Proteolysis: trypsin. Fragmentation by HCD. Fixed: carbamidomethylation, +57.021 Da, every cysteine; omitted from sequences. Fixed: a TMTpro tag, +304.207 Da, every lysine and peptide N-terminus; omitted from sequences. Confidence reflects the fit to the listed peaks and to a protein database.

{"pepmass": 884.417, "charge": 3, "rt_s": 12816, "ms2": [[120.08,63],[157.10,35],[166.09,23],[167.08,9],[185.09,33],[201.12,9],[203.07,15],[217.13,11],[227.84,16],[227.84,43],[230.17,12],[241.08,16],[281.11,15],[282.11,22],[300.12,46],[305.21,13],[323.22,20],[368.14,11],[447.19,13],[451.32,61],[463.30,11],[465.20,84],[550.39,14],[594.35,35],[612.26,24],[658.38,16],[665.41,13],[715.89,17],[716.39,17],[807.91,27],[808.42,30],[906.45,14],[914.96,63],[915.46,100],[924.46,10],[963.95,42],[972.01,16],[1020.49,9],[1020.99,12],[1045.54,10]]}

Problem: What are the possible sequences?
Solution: KTSFDQDS(ph)DVDIFPSDF, probability 99%

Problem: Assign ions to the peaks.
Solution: y(1) 166.09, y(2) 281.11, y(3) 368.14, y(4) 465.20, y(5) 612.26, b(3)++ 463.30, b(5)++ 594.35, b(6)++ 658.38, b(7)++ 715.89, b(11)++ 963.95, b(12)++ 1020.49, y(4)-H2O 447.19, b(9)-H3PO4++ 807.91, b(11)-H3PO4++ 914.96, int PS-CO 157.10, int PS-H2O 167.08, int PS 185.09, int SD 203.07, int PSD-H2O 282.11, int PSD 300.12, immonium F 120.08, whole tag 305.21, b(7)++ isotope 716.39, b(9)-H3PO4++ isotope 808.42, b(11)-H3PO4++ isotope 915.46, b(12)++ isotope 1020.99

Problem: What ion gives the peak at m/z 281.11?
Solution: The peak at m/z 281.11 comes from y(2), that is, the last 2 residues (DF), charge 1+.